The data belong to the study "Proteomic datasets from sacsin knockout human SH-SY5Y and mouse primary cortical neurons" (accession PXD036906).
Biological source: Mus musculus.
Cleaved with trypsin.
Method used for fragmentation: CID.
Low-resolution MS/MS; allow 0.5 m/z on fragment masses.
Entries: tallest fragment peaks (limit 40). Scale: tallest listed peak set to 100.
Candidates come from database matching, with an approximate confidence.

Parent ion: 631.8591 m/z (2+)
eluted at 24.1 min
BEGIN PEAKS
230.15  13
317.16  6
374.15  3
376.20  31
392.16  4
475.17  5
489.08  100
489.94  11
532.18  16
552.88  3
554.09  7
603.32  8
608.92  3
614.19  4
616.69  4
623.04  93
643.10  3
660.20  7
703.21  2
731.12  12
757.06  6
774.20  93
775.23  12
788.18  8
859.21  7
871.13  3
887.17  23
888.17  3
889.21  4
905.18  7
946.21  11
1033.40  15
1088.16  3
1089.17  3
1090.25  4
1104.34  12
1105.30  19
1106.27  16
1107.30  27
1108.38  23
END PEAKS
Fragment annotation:
- 376.20: y1 +K(tmt)
- 475.17: y2 +V
- 532.18: y3 +G
- 660.20: y4 +Q
- 774.20: y5 +N
- 889.21: y6 +D
- 946.21: y7 +G
- 317.16: b1 +(tmt)-S
- 374.15: b2 +G
- 489.08: b3 +D
- 603.32: b4 +N
- 731.12: b5 +Q
- 788.18: b6 +G
- 887.17: b7 +V
- 643.10: y4-NH3
- 703.21: a5
- 859.21: a7
- 623.04: prec-H2O(2+)
- 489.94: b3 13C
- 775.23: y5 13C
- 888.17: b7 13C
Call: (tmt)-SGDNQGVK(tmt) (prob. 99%)
Chemical formula: C47[13C]8H93N13[15N]2O18
Precursor error: +0.3 ppm
Residues the ladder does not order: none